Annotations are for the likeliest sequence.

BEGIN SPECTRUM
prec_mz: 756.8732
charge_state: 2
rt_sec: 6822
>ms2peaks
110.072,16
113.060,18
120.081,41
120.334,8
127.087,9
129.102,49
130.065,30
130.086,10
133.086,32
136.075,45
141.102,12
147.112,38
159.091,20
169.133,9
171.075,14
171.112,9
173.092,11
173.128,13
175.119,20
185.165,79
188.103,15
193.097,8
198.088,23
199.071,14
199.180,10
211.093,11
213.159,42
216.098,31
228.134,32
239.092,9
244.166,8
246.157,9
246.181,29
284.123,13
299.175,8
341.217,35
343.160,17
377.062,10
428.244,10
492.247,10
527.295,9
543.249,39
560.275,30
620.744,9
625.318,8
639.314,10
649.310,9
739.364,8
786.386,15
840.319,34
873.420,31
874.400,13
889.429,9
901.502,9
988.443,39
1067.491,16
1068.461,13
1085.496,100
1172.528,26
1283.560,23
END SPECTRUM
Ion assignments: {"y1+ +K": 147.112, "y2+ +V": 246.181, "y4+ +MD": 492.247, "y5+ +F": 639.314, "y6+ +F": 786.386, "y7+ +S": 873.420, "y8+ +N[Deamidated]": 988.443, "y9+ +P": 1085.496, "y9++": 543.249, "y10+ +S": 1172.528, "b2+ +LV": 213.159, "b3+ +Q": 341.217, "b4+ +S": 428.244, "y1-H2O+": 129.102, "y1-NH3+": 130.086, "y9-H2O+": 1067.491, "y9-NH3+": 1068.461, "y11-NH3+": 1283.560, "a2+": 185.165, "int(QS-CO)": 188.103, "int(QS-H2O)": 198.088, "int(QS)": 216.098, "int(VQ)": 228.134, "immonium F": 120.081}
Ranking:
1. LVQSPN[Deamidated]SFFMDVK - probable, 90%
PTMs: deamidation on N6 | Molecular formula: C69H105N15O21S | Cleavages seen: 10 of 12 | Observed mass: 1511.732 Da | Order not fixed by the main ion series: L1-V2, M10-D11

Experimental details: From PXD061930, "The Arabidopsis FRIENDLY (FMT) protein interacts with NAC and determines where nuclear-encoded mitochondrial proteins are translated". organism=Arabidopsis thaliana. Sample details: material: seedlings; time: 8 days growth, 6 h biotin labelling; medium: liquid medium; extract: streptavidin-purified biotinylated proteins, on-bead trypsin digest. The digestion used trypsin. These spectra were measured on Q Exactive Plus.